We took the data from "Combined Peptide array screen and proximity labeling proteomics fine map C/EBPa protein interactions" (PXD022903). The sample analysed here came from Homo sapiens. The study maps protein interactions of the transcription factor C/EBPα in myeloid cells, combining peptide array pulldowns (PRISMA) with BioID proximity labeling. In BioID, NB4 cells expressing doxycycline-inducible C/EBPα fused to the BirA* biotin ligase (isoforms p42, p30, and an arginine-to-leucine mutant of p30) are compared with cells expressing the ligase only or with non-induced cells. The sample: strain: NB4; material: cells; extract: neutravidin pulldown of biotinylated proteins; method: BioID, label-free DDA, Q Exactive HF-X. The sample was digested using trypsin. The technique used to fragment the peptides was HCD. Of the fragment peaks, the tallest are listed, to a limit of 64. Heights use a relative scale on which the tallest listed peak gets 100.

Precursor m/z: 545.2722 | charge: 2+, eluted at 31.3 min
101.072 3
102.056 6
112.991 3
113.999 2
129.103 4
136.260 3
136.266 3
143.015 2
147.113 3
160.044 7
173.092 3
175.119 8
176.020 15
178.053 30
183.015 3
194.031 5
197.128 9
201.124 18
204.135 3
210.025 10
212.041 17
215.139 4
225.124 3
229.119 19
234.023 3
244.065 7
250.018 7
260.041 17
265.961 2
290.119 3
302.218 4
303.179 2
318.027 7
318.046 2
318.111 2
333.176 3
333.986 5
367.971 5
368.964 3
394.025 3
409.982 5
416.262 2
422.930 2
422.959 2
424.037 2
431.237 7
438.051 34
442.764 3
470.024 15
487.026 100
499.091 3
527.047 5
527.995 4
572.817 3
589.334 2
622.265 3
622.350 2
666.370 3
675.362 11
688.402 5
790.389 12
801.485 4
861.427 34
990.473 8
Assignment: VEADMIQQR (0.99)
Mods: none | Mass error: +1.3 ppm | Backbone bonds with an ion: 7 of 8 | Source protein: Small ribosomal subunit protein uS5m (MRPS5, P82675) | Location: 168-176
What each peak is: 861.427: y7; 229.119: b2; 201.124: a2; 790.389: y6; 675.362: y5; 990.473: y8; 175.119: y1; 431.237: y3; 102.056: immonium E; 101.072: immonium Q; 303.179: y2; 318.111: ADM internal